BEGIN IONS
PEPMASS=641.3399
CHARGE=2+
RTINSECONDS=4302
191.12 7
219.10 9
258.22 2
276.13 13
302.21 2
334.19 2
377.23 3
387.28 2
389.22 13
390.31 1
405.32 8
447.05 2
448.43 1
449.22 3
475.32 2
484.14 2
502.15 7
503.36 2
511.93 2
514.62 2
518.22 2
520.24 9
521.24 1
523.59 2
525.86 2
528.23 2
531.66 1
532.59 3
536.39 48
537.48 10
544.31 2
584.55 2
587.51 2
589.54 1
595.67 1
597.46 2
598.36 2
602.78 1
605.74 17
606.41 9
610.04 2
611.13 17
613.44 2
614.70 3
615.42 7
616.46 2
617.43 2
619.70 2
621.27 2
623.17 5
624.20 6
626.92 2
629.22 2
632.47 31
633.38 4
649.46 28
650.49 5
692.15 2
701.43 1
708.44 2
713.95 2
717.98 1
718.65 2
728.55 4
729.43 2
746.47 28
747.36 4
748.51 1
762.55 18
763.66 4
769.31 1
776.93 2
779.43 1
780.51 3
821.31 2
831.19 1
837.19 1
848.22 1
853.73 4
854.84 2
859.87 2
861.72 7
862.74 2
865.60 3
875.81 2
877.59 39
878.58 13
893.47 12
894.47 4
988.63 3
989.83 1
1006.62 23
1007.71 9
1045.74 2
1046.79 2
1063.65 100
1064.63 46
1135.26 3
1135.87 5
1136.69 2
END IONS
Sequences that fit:
  AFGEDIIFIEK - high
Chemical formula: C61H92N12O18; Calculated mass: 1280.6653 Da; Precursor mass error: -0.0 ppm; Bond coverage: 7 of 10; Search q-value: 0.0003; Measured neutral mass: 1280.665 Da; Residues the ladder does not order: G3-E4, I9-K11
Fragment ions:
mz,ion
1063.65,y9
536.39,y4
1064.63,y9 13C
877.59,y7
632.47,parent-H2O^2
649.46,y5
746.47,b7
1006.62,y8 or b9
762.55,y6
605.74,y10^2
878.58,y7 13C
389.22,y3
276.13,y2 or b3
893.47,b8
537.48,y4 13C
219.10,b2
520.24,b5
405.32,b4
615.42,b6-H2O
191.12,a2
650.49,y5 13C
747.36,b7 13C
894.47,b8 13C
763.66,y6 13C
728.55,b7-H2O
377.23,a4
865.60,a8
616.46,b6-H2O 13C
387.28,b4-H2O
729.43,b7-H2O 13C
521.24,b5 13C
390.31,y3 13C

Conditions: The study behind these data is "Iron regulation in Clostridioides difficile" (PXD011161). Derived from Clostridioides difficile 050-P50-2011. Sample details: material: cells (cytoplasmic proteome); genotype: wild type; treatment: high iron; dose: 15 µM iron; time: exponential growth phase; medium: Clostridium difficile minimal medium (CDMM). Enzyme: trypsin. The mass spectrometer used was LTQ Orbitrap Elite, with CID as the fragmentation method. The fragment scans are low resolution (about ±0.5 m/z).